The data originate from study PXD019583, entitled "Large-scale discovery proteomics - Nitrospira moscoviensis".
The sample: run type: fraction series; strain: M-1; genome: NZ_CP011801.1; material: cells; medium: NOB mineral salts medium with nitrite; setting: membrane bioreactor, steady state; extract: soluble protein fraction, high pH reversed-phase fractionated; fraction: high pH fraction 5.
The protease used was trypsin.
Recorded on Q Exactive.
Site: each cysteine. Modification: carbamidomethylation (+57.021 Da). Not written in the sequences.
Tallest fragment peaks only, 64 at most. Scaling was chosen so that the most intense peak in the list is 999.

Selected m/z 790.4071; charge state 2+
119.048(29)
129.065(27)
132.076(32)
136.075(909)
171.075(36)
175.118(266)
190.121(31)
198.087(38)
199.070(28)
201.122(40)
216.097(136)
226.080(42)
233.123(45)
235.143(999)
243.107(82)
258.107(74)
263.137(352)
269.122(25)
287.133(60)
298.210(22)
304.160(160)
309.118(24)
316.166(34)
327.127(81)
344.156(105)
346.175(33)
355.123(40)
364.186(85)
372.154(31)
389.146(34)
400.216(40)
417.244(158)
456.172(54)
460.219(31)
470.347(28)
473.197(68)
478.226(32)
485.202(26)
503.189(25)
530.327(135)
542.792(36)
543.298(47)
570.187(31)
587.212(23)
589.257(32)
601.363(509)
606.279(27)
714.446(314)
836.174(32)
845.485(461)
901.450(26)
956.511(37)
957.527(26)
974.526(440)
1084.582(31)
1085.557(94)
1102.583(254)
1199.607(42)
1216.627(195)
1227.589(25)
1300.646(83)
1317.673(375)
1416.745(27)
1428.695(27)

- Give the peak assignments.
  136.075 imm. Y; 175.118 y1; 198.087 int. TN-H2O; 201.122 int. VT; 216.097 int. TN; 235.143 a2; 243.107 int. NQ; 258.107 int. QE; 263.137 b2; 287.133 y2-NH3; 298.210 int. IAL; 304.160 y2; 316.166 int. MIA; 344.156 int. TNQ; 346.175 b3-H2O; 364.186 b3; 389.146 int. QEM; 400.216 y3-NH3; 417.244 y3; 460.219 b4-H2O; 473.197 int. TNQE; 478.226 b4; 503.189 int. NQEM; 530.327 y4; 542.792 y9-H2O++; 543.298 y9-H2O++ isotope; 589.257 b5-NH3; 601.363 y5; 606.279 b5; 714.446 y6; 845.485 y7; 956.511 y8-H2O; 974.526 y8; 1084.582 y9-H2O; 1085.557 y9-NH3; 1102.583 y9; 1199.607 y10-NH3; 1216.627 y10; 1300.646 y11-NH3; 1317.673 y11; 1416.745 y12

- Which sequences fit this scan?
    YVTNQEMIALIER: 99%